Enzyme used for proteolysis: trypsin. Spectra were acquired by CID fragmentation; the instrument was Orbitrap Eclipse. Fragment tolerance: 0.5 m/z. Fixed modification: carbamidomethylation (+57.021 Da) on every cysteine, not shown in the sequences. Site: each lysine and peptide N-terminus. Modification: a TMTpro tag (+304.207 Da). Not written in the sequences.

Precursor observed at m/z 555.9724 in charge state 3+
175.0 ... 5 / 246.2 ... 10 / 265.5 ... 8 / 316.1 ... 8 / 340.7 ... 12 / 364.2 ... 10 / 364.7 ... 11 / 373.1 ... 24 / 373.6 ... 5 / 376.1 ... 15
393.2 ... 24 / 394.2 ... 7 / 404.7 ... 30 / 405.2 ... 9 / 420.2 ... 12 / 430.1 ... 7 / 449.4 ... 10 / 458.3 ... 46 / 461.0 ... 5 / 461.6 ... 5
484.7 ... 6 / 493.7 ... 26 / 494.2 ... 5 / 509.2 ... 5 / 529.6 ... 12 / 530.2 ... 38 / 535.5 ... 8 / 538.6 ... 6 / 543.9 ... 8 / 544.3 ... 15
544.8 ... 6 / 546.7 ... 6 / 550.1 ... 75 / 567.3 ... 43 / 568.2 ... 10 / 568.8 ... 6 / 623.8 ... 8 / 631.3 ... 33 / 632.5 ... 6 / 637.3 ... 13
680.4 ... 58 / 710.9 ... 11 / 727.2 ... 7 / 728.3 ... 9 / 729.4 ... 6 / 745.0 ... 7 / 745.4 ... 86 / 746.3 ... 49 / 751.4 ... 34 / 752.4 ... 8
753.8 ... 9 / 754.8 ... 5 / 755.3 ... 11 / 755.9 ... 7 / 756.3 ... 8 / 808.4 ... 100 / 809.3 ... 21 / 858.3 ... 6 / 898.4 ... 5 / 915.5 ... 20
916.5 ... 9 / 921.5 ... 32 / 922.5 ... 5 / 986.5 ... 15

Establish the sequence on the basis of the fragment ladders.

The precursor m/z of 555.9724 at charge 3+ translates to a neutral mass of 1664.895 Da.

Reading from the C-terminal end, the y series starts at water plus a proton (19.018):
y1 175.0: +156.0 = R
y2 246.2: +71.2 = A
y3 393.2: +147.0 = F
y4 530.2: +137.0 = H
y5 631.3: +101.1 = T
y6 745.4: +114.1 = N
y7 858.3: +112.9 = L/I
y8 915.5: +57.2 = G
y9 986.5: +71.0 = A
The whole peptide (MH+) lies 679.4 above the last y ion, matching an unread stretch

The b ions, taken from the N-terminus, build up from a proton (1.007):
b1 420.2: +419.2 = D with the terminal +304.21
b2 567.3: +147.1 = F
b3 680.4: +113.1 = L/I
b4 751.4: +71.0 = A
b5 808.4: +57.0 = G
b6 921.5: +113.1 = L/I

With a calculated mass of 1664.896 Da, DFLAGINTHFAR is the matched peptide. The mass differences alone cannot distinguish L from I.

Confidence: confident
Marked peaks:
y1: 175.0
y2: 246.2
b3^2: 340.7
y6-18^2: 364.2
y6^2: 373.1
y3-17 or b4^2: 376.1
y3: 393.2
y3 iso1: 394.2
b5^2: 404.7
b1: 420.2
y8-18^2: 449.4
y8^2: 458.3
y9-18^2: 484.7
y9^2: 493.7
y4: 530.2
b2: 567.3
b2 iso1: 568.2
b8^2: 568.8
y11^2: 623.8
y5: 631.3
y5 iso1: 632.5
b9^2: 637.3
b3: 680.4
b10^2: 710.9
y6-17: 728.3
y6: 745.4
b4: 751.4
b4 iso1: 752.4
b5: 808.4
b5 iso1: 809.3
y7: 858.3
y8-17: 898.4
y8: 915.5
y8 iso1: 916.5
b6: 921.5
b6 iso1: 922.5
y9: 986.5